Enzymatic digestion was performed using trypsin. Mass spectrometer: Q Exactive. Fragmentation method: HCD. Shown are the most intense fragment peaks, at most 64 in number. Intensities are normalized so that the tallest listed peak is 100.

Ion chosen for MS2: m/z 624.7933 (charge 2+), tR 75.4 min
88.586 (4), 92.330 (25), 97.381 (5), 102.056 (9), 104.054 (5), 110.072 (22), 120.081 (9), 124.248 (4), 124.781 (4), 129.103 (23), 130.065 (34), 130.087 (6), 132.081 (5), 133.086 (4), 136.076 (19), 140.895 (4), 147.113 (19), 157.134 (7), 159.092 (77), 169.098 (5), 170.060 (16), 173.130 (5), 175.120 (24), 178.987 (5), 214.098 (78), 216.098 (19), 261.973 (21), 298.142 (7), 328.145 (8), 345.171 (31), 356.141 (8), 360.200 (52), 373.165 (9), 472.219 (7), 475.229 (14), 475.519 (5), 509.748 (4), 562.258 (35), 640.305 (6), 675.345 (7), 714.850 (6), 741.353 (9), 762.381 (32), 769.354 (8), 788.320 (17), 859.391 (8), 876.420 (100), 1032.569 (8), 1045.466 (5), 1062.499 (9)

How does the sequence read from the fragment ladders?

Neutral precursor mass: 1247.572 Da, from m/z 624.7933 at charge 2+.

For the y series, read from the C-terminus and start from water plus a proton (19.018):
y1 175.120: +156.102 = R
y3 360.200: +185.080 = a mass that would fit A + N, or G + Q
y4 475.229: +115.029 = D
y5 562.258: +87.029 = S
y6 675.345: +113.087 = L/I
y7 762.381: +87.036 = S
y8 876.420: +114.039 = N
y9 1062.499: +186.079 = W
Whole peptide (MH+) minus the last y ion: 186.08 = W

So far the sequence reads WWNSLSD(185.080 Da)R, with masses in place of the unread parts. Read L as L or I.

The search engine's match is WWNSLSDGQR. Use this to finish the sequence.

185.080 Da is GQ, whose residues add up to 185.080.
Calculated mass 1247.568 Da; observed 1247.572 Da.

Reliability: 0.99
Peak identities: 159.09 = immonium W, 175.12 = y(1), 345.17 = a(2), 360.20 = y(3), 373.17 = b(2), 475.23 = y(4), 562.26 = y(5), 675.35 = y(6), 762.38 = y(7), 859.39 = y(8)-17, 876.42 = y(8), 1045.47 = y(9)-17, 1062.50 = y(9)